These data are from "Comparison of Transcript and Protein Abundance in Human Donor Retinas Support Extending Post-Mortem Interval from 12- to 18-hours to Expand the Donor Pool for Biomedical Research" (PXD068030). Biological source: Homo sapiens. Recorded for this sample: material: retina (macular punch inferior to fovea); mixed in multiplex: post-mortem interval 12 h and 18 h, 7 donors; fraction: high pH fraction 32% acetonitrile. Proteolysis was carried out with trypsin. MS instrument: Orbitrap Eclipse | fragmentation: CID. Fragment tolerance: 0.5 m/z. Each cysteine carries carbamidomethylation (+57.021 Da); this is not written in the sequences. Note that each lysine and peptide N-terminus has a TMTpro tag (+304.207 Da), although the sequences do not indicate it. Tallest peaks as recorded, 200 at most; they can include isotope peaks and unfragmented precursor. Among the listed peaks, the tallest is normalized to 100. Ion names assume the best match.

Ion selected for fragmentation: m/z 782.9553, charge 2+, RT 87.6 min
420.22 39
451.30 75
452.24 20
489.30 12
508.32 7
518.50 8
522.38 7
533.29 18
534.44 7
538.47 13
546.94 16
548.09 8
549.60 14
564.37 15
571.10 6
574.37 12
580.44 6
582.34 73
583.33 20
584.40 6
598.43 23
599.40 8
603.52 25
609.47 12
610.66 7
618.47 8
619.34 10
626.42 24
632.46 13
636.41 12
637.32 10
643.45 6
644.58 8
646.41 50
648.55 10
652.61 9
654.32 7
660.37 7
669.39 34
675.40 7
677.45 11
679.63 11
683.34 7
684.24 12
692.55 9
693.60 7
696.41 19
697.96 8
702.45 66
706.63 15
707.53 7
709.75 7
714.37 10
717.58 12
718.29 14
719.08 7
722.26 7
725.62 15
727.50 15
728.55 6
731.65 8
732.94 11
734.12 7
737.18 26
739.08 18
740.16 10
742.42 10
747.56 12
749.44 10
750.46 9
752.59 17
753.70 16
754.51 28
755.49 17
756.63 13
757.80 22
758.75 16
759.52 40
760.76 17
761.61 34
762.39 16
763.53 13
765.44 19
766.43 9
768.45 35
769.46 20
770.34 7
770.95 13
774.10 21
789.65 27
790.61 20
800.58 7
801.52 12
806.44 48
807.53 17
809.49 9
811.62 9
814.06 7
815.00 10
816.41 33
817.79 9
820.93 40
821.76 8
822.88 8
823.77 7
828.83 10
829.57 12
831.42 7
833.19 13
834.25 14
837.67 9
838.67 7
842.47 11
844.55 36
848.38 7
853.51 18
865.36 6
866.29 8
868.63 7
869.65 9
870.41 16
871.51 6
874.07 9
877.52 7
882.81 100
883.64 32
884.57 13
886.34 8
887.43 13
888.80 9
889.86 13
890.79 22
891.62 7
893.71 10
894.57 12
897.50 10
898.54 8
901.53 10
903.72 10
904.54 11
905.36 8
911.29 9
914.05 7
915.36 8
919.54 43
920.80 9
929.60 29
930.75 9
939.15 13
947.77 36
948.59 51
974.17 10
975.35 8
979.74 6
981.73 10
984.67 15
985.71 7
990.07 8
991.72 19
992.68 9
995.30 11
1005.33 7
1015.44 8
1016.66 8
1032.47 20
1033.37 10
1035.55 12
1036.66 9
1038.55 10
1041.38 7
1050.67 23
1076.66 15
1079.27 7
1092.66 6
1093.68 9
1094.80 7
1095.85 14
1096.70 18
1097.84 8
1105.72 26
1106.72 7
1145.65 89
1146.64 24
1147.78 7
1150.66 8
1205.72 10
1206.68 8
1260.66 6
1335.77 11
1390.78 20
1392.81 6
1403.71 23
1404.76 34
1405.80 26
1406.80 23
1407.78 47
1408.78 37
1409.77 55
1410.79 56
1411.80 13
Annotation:
- y4+, 489.30
- y5+ +F, 636.41
- y6+ +I, 749.44
- y7+ +G, 806.44
- y8+ +I, 919.54
- y10+ +LL, 1145.65
- b1+ +D, 420.22
- b2+ +L, 533.29
- b3+ +L, 646.41
- b4+ +I, 759.52
- b5+ +G, 816.41
- b6+ +I, 929.60
- b7+ +F, 1076.66
- b10+ +GQE, 1390.78
- a3+, 618.47
- parent-H2O++, 774.10
- b2+ isotope, 534.44
- y7+ isotope, 807.53
- b6+ isotope, 930.75
- y10+ isotope, 1146.64
Suggested sequence: DLLIGIFGQER [confident]
Elemental formula: C65[13C]7H118N16[15N]2O20
Explained intensity: 17%
Cleavages seen: 8 of 10
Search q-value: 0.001
Observed mass: 1563.896 Da